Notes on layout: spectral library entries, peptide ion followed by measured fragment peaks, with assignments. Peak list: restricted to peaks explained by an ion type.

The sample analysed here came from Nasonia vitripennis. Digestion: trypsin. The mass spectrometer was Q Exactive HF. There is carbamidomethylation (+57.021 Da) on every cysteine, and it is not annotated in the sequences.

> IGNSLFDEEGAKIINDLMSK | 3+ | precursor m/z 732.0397
171.112	37	b(2)
199.180	25	int II-CO
202.082	15	int NS
227.174	17	int II
234.145	44	y(2)
285.156	18	b(3)
354.175	17	y(6)++
365.184	27	y(3)
372.187	21	b(4)
478.268	23	y(4)
707.337	22	y(6)
724.375	20	y(13)++
781.889	33	y(14)++
820.423	31	y(7)
855.422	100	y(15)++
911.965	44	y(16)++
933.507	28	y(8)
955.482	33	y(17)++
1012.507	24	y(18)++
1032.499	27	y(19)-NH3++
1041.013	69	y(19)++
1061.602	15	y(9)
1189.667	21	y(11)
Probability correct: 0.99